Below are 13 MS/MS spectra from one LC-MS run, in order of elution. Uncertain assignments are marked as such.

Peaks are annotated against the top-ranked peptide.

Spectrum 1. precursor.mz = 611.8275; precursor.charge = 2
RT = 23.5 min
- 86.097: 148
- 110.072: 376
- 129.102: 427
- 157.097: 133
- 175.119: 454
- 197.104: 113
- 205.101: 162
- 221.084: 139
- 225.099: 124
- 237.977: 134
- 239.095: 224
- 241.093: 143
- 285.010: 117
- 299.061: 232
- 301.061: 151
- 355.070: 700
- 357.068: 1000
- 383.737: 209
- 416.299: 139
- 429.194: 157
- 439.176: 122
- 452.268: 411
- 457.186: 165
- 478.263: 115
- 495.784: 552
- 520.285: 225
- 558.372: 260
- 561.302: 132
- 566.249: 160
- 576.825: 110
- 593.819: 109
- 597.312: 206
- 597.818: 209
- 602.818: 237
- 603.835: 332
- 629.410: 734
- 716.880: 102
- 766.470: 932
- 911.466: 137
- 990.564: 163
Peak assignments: 175.119: y1 +R; 416.299: y3 +LK; 558.372: y5 +AA; 629.410: y6 +A; 766.470: y7 +H; 383.737: y7^2; 452.268: y8^2 +H; 990.564: y9 +S; 495.784: y9^2; 561.302: y10^2 +M; 457.186: b4; 439.176: b4-H2O; 205.101: a2; 429.194: a4; 602.818: prec-H2O^2; 197.104: int SH-CO; 225.099: int SH; 86.097: immonium L/I; 110.072: immonium H
Candidates, best first:
1. TMSHHAAALKR | 99%
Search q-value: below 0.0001
Measured neutral mass: 1221.640 Da

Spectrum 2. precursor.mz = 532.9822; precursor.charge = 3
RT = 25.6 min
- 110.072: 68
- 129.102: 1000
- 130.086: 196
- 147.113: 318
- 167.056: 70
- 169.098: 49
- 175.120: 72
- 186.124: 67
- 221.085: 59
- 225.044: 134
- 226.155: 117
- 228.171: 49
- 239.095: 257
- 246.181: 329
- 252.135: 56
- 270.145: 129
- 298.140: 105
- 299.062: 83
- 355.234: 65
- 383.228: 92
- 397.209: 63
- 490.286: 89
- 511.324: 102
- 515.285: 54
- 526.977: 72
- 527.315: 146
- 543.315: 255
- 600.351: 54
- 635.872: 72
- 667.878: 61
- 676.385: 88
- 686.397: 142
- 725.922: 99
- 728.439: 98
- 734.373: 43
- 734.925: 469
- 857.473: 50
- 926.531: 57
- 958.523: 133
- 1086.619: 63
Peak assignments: 147.113: y1 +K; 246.181: y2 +V; 543.315: y5 +PAE; 728.439: y7 +GK; 857.473: y8 +E; 958.523: y9 +T; 1086.619: y10 +K; 600.351: y11^2 +I; 635.872: y12^2 +A; 686.397: y13^2 +T; 734.925: y14^2 +P; 490.286: y14^3; 226.155: b2 +KP; 511.324: b5 +TAI; 926.531: b9; 676.385: b13^2; 725.922: b14^2 +V; 129.102: y1-H2O; 130.086: y1-NH3; 228.171: y2-H2O; 667.878: b13-NH3^2; 526.977: prec-H2O^3; 169.098: int PA; 186.124: int GK; 252.135: int PTA-H2O; 270.145: int PTA; 298.140: int PAE; 383.228: int PTAI; 397.209: int PAEV
Candidates, best first:
1. KPTAIKTEGKPAEVK | 99%
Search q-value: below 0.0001
Organism: Homo sapiens
Measured neutral mass: 1595.925 Da

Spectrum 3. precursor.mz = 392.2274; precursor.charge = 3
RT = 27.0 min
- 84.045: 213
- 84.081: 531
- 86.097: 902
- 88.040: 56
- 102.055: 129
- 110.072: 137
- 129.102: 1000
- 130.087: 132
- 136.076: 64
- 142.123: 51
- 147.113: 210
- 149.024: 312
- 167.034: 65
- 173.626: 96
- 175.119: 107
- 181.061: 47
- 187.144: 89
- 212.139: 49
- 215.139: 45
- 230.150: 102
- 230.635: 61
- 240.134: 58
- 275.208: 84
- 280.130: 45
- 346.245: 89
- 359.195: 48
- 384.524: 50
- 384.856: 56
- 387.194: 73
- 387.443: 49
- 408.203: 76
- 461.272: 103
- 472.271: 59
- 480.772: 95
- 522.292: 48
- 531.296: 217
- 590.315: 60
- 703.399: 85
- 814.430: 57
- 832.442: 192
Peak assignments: 147.113: y1 +K; 275.208: y2 +K; 346.245: y3 +A; 173.626: y3^2; 461.272: y4 +D; 590.315: y5 +E; 703.399: y6 +L; 832.442: y7 +E; 480.772: y8^2 +K; 531.296: y9^2 +T; 215.139: b2 +LT; 129.102: y1-H2O; 130.087: y1-NH3; 814.430: y7-H2O; 522.292: y9-H2O^2; 187.144: a2; 212.139: int TK-H2O; 230.150: int TK; 359.195: int TKE; 84.045: immonium E-H2O; 84.081: immonium K-NH3; 86.097: immonium L/I; 88.040: immonium D; 102.055: immonium E
Candidates, best first:
1. LTKELEDAKK | 99%
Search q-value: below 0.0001
Organism: Homo sapiens
Measured neutral mass: 1173.660 Da

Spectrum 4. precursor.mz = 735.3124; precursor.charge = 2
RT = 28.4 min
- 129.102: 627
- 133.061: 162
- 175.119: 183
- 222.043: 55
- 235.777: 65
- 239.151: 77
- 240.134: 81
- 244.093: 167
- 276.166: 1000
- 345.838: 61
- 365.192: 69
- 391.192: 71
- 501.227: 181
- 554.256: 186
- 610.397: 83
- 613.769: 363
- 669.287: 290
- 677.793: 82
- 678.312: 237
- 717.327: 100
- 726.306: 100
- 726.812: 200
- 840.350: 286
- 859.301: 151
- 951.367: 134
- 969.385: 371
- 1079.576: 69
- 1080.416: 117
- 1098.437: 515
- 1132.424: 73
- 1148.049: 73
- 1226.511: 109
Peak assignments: 175.119: y1 +R; 276.166: y2 +T; 391.192: y3 +D; 554.256: y4 +Y; 669.287: y5 +D; 840.350: y7 +GN; 969.385: y8 +E; 1098.437: y9 +E; 1226.511: y10 +K; 613.769: y10^2; 677.793: y11^2 +Q; 244.093: b2 +DQ; 501.227: b4 +KE; 951.367: y8-H2O; 1080.416: y9-H2O; 726.306: prec-H2O^2
Candidates, best first:
1. DQKEEGNDYDTR | 99%
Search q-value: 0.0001
Measured neutral mass: 1468.610 Da

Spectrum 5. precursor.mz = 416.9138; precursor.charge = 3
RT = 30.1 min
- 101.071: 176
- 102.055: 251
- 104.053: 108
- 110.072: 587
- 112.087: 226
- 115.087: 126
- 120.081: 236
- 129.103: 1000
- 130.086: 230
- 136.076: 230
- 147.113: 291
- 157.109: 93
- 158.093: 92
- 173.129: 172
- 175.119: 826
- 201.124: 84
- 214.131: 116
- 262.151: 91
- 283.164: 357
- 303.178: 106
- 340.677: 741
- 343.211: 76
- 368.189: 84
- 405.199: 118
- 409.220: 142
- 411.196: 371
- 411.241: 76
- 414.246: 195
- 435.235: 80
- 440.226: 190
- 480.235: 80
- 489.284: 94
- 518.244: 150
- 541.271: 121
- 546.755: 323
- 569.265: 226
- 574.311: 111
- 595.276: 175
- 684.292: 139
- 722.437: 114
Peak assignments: 175.119: y1 +R; 343.211: y3 +AP; 414.246: y4 +A; 157.109: b2^2 +RR; 489.284: b9^2; 158.093: y1-NH3; 411.241: prec-NH3^3; 112.087: immonium R-NH3
Candidates, best first:
1. RRPPNTLAAPR | 99%
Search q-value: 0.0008
Measured neutral mass: 1247.720 Da
Another precursor seems to contribute: RGPEEDRFSR, charge 3, m/z 416.87; its peaks: 214.131: b2; 262.151: y2; 409.220: y3; 440.226: b4; 569.265: b5; 684.292: b6

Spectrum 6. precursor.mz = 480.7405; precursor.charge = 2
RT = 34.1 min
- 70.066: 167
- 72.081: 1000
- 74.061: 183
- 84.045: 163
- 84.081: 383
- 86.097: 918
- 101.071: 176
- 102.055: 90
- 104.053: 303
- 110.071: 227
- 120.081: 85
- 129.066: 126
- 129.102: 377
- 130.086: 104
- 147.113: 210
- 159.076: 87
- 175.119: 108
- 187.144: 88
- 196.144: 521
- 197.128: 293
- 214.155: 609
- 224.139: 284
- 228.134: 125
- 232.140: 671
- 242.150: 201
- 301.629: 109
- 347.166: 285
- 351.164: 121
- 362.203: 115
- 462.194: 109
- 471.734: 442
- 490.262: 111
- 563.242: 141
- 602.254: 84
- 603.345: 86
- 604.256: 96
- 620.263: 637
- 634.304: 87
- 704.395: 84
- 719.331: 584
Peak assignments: 147.113: y1 +K; 719.331: y5; 242.150: b2 +QL; 129.102: y1-H2O; 130.086: y1-NH3; 351.164: y5-H2O^2; 224.139: b2-H2O; 101.071: a1; 214.155: a2; 471.734: prec-H2O^2; 84.045: immonium E-H2O; 84.081: immonium K-NH3; 86.097: immonium L/I; 102.055: immonium E
Candidates, best first:
1. QLEEWQK | 40%
Measured neutral mass: 959.466 Da

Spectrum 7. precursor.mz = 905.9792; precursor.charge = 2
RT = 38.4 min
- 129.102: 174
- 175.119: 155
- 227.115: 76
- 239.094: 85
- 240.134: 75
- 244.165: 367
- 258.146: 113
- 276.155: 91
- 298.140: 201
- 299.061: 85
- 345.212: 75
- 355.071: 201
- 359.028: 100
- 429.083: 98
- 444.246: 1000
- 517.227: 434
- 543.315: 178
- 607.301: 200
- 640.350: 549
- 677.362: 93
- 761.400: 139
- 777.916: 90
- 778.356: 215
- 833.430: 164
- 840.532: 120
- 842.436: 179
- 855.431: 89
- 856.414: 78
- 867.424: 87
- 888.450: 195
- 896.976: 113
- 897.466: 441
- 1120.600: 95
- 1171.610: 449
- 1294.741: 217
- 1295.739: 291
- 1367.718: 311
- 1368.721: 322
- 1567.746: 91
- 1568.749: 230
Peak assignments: 276.155: y2 +EK; 444.246: y4 +PA; 543.315: y5 +V; 1294.741: y13; 258.146: b2 +KE; 517.227: b5 +GSD; 855.431: b9; 1367.718: b14; 129.102: y1-H2O; 833.430: y17-NH3^2; 240.134: b2-H2O; 298.140: b3-NH3; 896.976: prec-H2O^2; 897.466: prec-NH3^2; 1295.739: y13+i; 1368.721: b14+i
Candidates, best first:
1. KEGSDGPLATSKPVPAEK | 90%
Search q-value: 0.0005
Organism: Homo sapiens
Measured neutral mass: 1809.944 Da

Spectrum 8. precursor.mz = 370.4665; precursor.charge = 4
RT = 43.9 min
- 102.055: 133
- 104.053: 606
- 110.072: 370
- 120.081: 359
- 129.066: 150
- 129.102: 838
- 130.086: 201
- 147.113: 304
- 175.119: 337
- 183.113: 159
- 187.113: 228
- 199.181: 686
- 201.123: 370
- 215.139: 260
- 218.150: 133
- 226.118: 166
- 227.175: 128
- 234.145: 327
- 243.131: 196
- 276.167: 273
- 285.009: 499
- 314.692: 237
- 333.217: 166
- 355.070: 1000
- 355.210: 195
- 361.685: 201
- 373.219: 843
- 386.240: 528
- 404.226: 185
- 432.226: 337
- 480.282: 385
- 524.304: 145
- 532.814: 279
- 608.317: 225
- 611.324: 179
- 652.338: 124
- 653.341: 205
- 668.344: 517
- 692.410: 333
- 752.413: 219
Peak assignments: 175.119: y1 +R; 276.167: y2 +T; 373.219: y3 +P; 187.113: y3^2; 532.814: y9^2; 355.210: y3-H2O; 524.304: y9-NH3^2
Candidates, best first:
1. ANKTPLRPLDPTR | 90%
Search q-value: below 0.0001
Organism: Homo sapiens
Measured neutral mass: 1477.837 Da

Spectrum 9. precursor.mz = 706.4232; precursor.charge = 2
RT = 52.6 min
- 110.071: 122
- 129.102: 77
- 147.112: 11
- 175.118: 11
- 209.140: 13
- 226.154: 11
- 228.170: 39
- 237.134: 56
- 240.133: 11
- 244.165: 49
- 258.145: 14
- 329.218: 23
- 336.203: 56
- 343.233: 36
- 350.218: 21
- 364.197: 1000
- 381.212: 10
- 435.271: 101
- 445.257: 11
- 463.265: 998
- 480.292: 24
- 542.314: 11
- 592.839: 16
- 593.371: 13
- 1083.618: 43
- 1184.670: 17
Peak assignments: 147.112: y1 +K; 244.165: y2 +P; 1083.618: y9; 542.314: y9^2; 1184.670: y10 +T; 592.839: y10^2; 228.170: b2 +VK; 329.218: b3 +T; 129.102: y1-H2O; 226.154: y2-H2O
Candidates, best first:
1. VKTPEMIIQKPK | 90%
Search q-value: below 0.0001
Measured neutral mass: 1410.832 Da

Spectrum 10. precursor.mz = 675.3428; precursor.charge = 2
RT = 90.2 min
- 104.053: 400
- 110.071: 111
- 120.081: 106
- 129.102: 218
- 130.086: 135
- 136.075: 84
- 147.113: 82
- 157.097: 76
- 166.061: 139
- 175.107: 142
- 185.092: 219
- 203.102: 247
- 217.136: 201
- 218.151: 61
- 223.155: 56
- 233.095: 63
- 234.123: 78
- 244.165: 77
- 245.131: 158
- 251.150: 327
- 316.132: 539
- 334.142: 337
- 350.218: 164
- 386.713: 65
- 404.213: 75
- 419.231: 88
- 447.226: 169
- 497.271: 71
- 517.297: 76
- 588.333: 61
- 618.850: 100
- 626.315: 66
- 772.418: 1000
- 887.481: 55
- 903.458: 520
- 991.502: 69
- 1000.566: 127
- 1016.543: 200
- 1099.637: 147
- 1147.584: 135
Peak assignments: 147.113: y1 +K; 404.213: y3 +QE; 517.297: y4 +L; 588.333: y5 +A; 772.418: y7 +PS; 386.713: y7^2; 903.458: y8 +M; 1016.543: y9 +I; 1147.584: y10 +M; 203.102: b2 +TT; 334.142: b3 +M; 447.226: b4 +I; 129.102: y1-H2O; 130.086: y1-NH3; 185.092: b2-H2O; 316.132: b3-H2O; 175.107: a2; 419.231: a4; 217.136: int MI-CO; 233.095: int TM; 245.131: int MI; 497.271: int PSALQ; 626.315: int PSALQE; 104.053: immonium M
Candidates, best first:
1. TTMIMPSALQEK | 99%
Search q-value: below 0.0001
Organism: Homo sapiens
Measured neutral mass: 1348.671 Da

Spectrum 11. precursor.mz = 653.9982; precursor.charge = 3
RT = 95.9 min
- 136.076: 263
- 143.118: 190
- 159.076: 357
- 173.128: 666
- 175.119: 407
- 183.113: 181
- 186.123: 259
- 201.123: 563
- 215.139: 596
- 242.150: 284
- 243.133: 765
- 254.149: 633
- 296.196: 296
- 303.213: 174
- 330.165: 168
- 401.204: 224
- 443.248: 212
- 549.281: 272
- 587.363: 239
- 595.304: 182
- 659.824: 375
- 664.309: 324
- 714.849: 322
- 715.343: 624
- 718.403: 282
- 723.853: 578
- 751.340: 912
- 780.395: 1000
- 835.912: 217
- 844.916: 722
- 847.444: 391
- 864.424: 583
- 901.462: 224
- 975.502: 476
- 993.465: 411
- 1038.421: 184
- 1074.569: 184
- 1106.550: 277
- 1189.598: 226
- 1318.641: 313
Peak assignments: 303.213: y2 +RK; 587.363: y5 +NAV; 718.403: y6 +M; 847.444: y7 +E; 975.502: y8 +Q; 1074.569: y9 +V; 1189.598: y10 +D; 595.304: y10^2; 1318.641: y11 +E; 659.824: y11^2; 723.853: y12^2 +Q; 780.395: y13^2 +L; 844.916: y14^2 +E; 901.462: y15^2 +L; 159.076: b2 +AS; 401.204: b4 +LE; 714.849: y12-H2O^2; 715.343: y12-NH3^2; 835.912: y14-H2O^2; 254.149: b3-H2O; 173.128: int SL-CO; 183.113: int SL-H2O; 201.123: int SL; 215.139: int LE-CO; 242.150: int LQ; 243.133: int LE; 330.165: int SLE; 443.248: int SLEL
Candidates, best first:
1. ASLELQEDVQEMNAVRK | 99%
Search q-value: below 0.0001
Organism: Homo sapiens
Measured neutral mass: 1958.973 Da

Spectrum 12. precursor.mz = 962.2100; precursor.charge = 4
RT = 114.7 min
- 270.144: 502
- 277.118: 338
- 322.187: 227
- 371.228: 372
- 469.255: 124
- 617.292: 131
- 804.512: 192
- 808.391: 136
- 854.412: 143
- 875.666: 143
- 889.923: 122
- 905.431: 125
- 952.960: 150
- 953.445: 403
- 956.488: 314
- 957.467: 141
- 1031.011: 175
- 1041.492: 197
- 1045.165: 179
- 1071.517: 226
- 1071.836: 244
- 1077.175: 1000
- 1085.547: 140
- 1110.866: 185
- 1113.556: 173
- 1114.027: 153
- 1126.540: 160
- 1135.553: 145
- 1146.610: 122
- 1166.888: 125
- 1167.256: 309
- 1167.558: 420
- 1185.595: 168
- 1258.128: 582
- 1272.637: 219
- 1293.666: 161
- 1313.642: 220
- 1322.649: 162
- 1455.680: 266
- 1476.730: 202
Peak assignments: 1041.492: y17^2; 1077.175: y29^3; 1110.866: y30^3 +T; 1166.888: y32^3 +PA; 277.118: b2 +EF; 617.292: b6; 270.144: int PAT; 371.228: int IEK
Candidates, best first:
1. EFAPATPPSTPHNSSVGSLSENEQNTIEKEEFMLK | 60%
Measured neutral mass: 3844.811 Da

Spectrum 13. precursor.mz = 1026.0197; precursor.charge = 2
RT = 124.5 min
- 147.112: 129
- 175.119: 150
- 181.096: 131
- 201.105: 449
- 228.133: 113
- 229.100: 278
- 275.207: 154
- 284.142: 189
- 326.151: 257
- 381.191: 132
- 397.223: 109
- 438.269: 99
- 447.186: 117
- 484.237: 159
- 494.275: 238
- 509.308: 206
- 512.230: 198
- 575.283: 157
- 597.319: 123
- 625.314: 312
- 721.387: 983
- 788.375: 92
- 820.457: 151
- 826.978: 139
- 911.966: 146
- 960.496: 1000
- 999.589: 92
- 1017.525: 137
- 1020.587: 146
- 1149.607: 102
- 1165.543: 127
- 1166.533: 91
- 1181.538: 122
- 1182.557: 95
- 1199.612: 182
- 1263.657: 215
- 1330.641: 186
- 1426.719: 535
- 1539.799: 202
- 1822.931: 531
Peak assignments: 147.112: y1 +K; 275.207: y2 +K; 438.269: y3 +Y; 509.308: y4 +A; 721.387: y6 +PD; 820.457: y7 +V; 1149.607: y10 +ESL; 1263.657: y11 +N; 1426.719: y12 +Y; 1539.799: y13 +I; 1822.931: y15 +PW; 911.966: y15^2; 960.496: y16^2 +P; 229.100: b2 +MP; 326.151: b3 +P; 512.230: b4 +W; 625.314: b5 +I; 788.375: b6 +Y; 1330.641: b11; 201.105: a2; 484.237: a4; 597.319: a5; 381.191: int PPW; 397.223: int PWI; 447.186: int PDAY; 494.275: int PPWI; 575.283: int PDAYK
Candidates, best first:
1. MPPWIYNESLVPDAYKK | 99%
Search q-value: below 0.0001
Measured neutral mass: 2050.025 Da

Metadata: Species listed for the study: Homo sapiens and Mus musculus. Cleavage enzyme: trypsin. Instrument used: Q Exactive.